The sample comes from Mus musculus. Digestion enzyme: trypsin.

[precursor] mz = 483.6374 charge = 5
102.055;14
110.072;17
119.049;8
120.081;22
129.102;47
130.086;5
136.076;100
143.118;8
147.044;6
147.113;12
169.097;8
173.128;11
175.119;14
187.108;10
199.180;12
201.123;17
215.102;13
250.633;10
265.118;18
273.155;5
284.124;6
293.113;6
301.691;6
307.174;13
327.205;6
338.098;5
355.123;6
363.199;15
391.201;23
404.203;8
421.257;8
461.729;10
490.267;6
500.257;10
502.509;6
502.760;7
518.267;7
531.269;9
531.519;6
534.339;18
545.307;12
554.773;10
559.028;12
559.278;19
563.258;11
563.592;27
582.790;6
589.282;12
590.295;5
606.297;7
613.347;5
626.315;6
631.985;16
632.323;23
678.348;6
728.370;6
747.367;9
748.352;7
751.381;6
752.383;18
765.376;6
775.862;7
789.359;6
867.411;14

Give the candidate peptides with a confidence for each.
1. YEDIKSKEEQELH[+57.0215]DIHSTR - 90%

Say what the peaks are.
102.055: E immonium, 110.072: H immonium, 136.076: Y immonium, 175.119: y1, 250.633: y4^2, 265.118: a2, 293.113: b2, 307.174: y5^2, 363.199: y3, 461.729: y7^2, 500.257: y4, 518.267: y8^2, 582.790: y9^2, 589.282: y14^3, 613.347: y5, 631.985: y15^3, 632.323: y15^3 13C, 728.370: y6, 775.862: y12^2